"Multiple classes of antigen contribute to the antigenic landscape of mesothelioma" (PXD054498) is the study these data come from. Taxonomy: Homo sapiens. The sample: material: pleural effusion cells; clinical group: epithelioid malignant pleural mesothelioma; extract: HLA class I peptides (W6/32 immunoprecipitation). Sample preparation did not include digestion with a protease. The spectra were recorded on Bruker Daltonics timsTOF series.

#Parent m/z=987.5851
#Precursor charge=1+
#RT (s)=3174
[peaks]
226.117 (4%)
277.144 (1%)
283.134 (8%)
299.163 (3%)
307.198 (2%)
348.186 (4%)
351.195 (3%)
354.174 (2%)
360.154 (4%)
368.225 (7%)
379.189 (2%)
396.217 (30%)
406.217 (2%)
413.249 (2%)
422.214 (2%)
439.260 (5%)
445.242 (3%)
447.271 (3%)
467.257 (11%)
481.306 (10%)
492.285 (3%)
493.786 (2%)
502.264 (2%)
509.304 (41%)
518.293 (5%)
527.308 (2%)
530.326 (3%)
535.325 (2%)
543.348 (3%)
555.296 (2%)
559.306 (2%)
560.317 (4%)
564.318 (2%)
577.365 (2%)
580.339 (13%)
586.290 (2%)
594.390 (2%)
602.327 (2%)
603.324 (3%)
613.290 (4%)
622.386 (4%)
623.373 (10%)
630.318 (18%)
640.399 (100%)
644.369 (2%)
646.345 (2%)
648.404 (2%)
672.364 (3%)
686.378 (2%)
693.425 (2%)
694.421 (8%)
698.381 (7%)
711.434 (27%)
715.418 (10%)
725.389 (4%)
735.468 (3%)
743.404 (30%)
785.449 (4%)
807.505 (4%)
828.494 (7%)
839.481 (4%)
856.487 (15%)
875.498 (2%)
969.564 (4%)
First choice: IYAPQGLLL, 0.99
Mods: none; Chemical formula: C48H78N10O12; Precursor error: -2.3 ppm; Backbone bonds with an ion: 6 of 8; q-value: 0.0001; Species: Homo sapiens
Fragment annotation:
internal PQ	226.12
internal PQG	283.13
b3	348.19
internal APQG	354.17
internal PQGL	396.22
b4	445.24
internal PQGLL	509.30
y5	543.35
a6	602.33
b6-NH3	613.29
y6-NH3	623.37
b6	630.32
y6	640.40
y7	711.43
a7	715.42
b7-H2O	725.39
b7	743.40
a8	828.49
b8	856.49
precursor-H2O	969.56